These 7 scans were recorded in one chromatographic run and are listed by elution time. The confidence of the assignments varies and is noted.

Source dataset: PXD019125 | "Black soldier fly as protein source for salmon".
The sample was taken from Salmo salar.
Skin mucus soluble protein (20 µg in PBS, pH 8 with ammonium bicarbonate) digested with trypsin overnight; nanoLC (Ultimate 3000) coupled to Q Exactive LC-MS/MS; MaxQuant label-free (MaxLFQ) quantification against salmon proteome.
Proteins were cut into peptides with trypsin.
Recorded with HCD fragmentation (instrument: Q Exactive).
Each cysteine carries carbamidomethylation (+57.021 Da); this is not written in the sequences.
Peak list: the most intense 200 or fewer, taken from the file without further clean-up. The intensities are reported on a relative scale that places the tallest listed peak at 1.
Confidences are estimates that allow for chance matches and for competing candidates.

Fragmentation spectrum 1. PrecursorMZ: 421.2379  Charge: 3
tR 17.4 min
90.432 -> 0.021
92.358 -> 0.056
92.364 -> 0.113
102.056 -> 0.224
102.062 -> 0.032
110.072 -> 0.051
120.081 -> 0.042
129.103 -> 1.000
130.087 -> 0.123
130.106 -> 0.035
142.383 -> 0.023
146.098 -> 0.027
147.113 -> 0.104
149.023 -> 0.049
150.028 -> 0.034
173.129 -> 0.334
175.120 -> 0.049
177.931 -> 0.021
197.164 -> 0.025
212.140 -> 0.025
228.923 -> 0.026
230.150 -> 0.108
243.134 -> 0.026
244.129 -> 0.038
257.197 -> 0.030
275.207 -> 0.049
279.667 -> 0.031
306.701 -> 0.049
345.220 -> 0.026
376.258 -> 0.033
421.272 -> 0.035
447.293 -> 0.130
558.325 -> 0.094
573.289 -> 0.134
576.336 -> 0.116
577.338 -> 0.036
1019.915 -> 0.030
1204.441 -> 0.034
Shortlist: {"SLKDELEATKK": "99%"}
Explained intensity: 72%
Taxon: Salmo salar
Neutral mass: 1260.692 Da
Annotated peaks:
147.113: y1
275.207: y2
376.258: y3
447.293: y4
576.336: y5
573.289: b5
129.103: y1-H2O
130.087: y1-NH3
257.197: y2-H2O
558.325: y5-H2O
279.667: y5-H2O++
173.129: a2
102.056: immonium E
130.106: y1-H2O 13C
577.338: y5 13C

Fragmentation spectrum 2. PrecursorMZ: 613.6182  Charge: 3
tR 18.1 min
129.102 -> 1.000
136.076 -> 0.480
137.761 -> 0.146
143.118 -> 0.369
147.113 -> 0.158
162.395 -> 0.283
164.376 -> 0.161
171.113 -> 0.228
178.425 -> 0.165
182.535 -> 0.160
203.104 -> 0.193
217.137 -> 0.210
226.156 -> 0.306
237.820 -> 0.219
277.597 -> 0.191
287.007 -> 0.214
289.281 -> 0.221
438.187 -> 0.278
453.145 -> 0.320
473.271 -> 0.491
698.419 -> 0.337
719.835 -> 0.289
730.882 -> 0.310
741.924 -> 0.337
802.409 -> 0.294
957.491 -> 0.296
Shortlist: {"GLTECYECQPKPTQK": "90%"}
Explained intensity: 44%
Neutral mass: 1837.833 Da
Annotated peaks:
147.113: y1
473.271: y4
698.419: y6
171.113: b2
129.102: y1-H2O
143.118: a2
453.145: int(ECY)
136.076: immonium Y

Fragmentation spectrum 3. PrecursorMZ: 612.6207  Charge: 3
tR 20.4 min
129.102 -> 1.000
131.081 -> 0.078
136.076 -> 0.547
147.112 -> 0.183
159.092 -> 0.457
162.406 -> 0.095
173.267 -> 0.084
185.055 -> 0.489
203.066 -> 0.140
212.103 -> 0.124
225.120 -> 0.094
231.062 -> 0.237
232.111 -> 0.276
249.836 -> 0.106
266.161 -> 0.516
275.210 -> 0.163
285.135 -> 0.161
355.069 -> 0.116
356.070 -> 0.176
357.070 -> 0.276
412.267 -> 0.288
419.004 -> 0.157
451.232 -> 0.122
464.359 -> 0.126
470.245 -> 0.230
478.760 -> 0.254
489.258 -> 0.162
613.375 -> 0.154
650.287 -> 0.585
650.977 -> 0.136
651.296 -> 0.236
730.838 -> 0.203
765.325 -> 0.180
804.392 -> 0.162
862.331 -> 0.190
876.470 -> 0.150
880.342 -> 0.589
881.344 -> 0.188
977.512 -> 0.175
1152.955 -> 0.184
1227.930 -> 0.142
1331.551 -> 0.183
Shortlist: {"DDGTYRGDPNWFHKK": "90%"}
Explained intensity: 46%
Neutral mass: 1834.840 Da
Annotated peaks:
147.112: y1
275.210: y2
412.267: y3
478.760: y7++
231.062: b2
765.325: b7
880.342: b8
129.102: y1-H2O
470.245: y7-NH3++
862.331: b8-H2O
203.066: a2
136.076: immonium Y
159.092: immonium W
881.344: b8 13C

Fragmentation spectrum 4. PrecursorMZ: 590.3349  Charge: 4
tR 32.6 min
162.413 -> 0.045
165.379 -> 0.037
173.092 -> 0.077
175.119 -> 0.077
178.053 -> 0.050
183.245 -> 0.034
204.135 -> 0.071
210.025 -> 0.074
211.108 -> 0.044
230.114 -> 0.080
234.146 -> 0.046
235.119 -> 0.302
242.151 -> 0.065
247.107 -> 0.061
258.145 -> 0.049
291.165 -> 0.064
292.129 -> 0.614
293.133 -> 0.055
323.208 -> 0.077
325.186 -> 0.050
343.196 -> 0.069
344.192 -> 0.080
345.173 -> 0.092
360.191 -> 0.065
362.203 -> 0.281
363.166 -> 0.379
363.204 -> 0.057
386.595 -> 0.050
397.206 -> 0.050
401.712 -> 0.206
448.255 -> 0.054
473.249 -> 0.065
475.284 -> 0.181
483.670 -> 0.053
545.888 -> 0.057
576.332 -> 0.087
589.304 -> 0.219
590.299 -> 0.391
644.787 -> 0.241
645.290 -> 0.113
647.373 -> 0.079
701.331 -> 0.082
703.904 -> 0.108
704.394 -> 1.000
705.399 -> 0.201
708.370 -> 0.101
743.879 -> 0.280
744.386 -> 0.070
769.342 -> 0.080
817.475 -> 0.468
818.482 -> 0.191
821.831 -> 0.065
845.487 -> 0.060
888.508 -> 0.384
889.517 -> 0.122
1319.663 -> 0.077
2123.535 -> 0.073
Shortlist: not identified
Neutral mass: 2357.310 Da
Several fragments fit a peptide of similar m/z: SGFALGATIQSK (2+, m/z 590.32): y2 234.146, b3 292.129, y3 362.203, b4 363.166, y4 475.284, y5 576.332, y6 647.373, y7 704.394, y8 817.475

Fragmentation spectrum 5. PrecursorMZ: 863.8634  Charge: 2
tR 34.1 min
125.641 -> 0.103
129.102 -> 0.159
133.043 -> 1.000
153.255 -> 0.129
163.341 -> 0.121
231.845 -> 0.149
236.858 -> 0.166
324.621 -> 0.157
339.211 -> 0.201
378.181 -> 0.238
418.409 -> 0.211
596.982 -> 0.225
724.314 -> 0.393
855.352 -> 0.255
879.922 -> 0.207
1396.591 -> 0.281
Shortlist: {"AVCPNGSWMCSVCAK": "90%"}
Explained intensity: 58%
Taxon: Salmo salar
Neutral mass: 1725.712 Da
Annotated peaks:
378.181: y3
724.314: y6
855.352: y7
1396.591: y12
129.102: y1-H2O
133.043: immonium C(cam)

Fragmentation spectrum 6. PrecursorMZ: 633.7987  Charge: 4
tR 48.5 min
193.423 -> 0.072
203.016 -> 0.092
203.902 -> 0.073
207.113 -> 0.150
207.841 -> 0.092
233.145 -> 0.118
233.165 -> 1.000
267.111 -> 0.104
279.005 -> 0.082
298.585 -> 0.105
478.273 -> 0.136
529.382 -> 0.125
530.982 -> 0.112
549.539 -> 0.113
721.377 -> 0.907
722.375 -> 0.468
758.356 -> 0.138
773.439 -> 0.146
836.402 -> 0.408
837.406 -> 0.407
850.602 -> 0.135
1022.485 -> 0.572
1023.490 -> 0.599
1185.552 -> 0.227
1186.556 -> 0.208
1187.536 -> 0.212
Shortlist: {"FISFEHGGQDTKYWDGWFGVR": "90%"}
Explained intensity: 73%
Taxon: Salmo salar
Neutral mass: 2531.166 Da
Annotated peaks:
478.273: y4
721.377: y6
836.402: y7
1022.485: y8
1185.552: y9
233.165: a2
722.375: y6 13C
837.406: y7 13C
1023.490: y8 13C
1186.556: y9 13C

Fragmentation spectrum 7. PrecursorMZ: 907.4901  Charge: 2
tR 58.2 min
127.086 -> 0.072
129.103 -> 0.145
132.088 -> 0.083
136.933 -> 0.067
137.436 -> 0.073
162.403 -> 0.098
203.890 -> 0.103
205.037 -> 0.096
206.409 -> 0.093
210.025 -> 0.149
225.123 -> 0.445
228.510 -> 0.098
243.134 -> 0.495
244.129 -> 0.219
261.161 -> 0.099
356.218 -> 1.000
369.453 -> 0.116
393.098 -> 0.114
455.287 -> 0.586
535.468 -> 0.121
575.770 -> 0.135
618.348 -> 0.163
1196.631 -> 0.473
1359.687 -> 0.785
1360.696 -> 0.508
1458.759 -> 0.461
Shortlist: {"[Acetyl]-SIIVYFSSVSGSRELK": "90%"}
Explained intensity: 78%
Taxon: Salmo salar
Neutral mass: 1812.966 Da
Annotated peaks:
1196.631: y11
1359.687: y12
1458.759: y13
243.134: b2
356.218: b3
455.287: b4
618.348: b5
129.103: y1-H2O
225.123: b2-H2O
244.129: int(VSG)
1360.696: y12 13C